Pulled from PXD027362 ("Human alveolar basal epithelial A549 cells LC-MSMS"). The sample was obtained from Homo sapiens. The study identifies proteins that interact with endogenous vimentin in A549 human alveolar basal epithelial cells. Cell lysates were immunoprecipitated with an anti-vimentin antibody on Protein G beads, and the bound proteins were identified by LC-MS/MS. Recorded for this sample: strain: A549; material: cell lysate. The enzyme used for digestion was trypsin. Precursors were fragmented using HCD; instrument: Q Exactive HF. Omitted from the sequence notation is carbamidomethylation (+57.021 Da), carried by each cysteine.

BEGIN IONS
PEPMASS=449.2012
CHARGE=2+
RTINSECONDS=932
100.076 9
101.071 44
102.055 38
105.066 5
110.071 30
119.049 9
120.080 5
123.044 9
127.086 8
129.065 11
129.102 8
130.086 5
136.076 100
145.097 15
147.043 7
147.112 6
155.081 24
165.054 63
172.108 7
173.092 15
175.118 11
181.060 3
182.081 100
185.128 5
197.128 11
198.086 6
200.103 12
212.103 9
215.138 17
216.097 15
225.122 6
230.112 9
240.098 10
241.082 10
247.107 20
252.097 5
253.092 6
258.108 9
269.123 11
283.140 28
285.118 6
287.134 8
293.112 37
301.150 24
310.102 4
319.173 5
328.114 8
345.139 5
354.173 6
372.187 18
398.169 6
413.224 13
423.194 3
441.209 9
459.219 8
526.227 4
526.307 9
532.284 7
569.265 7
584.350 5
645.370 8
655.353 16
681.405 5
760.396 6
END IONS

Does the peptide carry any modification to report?
No, there is none to report.

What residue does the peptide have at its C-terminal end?
That is tyrosine (Y).

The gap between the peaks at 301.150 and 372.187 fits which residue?
Gap of 71.037 observed, consistent with residue mass 71.037 for alanine (A).

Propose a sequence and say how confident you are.
ATQASQEY
Probability correct: 0.95

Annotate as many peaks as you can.
182.081: y1, 173.092: b2, 301.150: b3, 372.187: b4, 459.219: b5, 293.112: y2-H2O, 155.081: b2-H2O, 283.140: b3-H2O, 354.173: b4-H2O, 441.209: b5-H2O, 569.265: b6-H2O, 145.097: a2, 172.108: int QA-CO, 198.086: int SQ-H2O, 200.103: int QA, 212.103: int TQ-H2O, 216.097: int SQ, 230.112: int TQ, 240.098: int QE-H2O, 258.108: int QE, 269.123: int QAS-H2O, 287.134: int QAS, 345.139: int SQE, 101.071: immonium Q, 102.055: immonium E, 136.076: immonium Y

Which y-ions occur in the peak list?
y1.

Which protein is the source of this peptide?
Histone H2AX (H2AX, P16104), residues 136 to 143.

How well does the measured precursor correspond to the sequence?
Calculated m/z 449.2011 implies an error of +0.3 ppm.

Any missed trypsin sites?
No.